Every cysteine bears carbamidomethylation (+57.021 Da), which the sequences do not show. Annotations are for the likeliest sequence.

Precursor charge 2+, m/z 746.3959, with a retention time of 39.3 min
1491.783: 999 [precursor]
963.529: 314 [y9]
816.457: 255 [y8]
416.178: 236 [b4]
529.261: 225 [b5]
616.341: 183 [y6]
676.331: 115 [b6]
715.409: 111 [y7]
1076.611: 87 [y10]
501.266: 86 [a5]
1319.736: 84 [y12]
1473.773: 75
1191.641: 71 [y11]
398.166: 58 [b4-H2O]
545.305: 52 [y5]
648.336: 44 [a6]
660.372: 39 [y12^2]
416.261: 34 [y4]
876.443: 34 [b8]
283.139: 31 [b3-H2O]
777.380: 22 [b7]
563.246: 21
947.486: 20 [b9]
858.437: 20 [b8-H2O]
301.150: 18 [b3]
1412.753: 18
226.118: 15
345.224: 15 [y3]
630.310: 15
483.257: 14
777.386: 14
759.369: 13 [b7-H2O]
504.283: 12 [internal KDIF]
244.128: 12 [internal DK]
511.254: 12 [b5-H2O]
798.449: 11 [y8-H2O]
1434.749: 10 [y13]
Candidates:
1) GDKDIFTVAEALGR (99%)
Mods: none; Monoisotopic mass: 1490.7729 Da; Share of listed intensity explained: 95%; Backbone bonds with an ion: 11 of 13; Source protein: Tryptophan synthase beta chain (trpB, P12290); Precursor neutral mass: 1490.777 Da

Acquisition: The specimen is from Caulobacter vibrioides NA1000. Recorded for this sample: strain: NA1000; material: whole cells. Proteins were subjected to digestion with trypsin. Acquisition instrument: timsTOF Pro.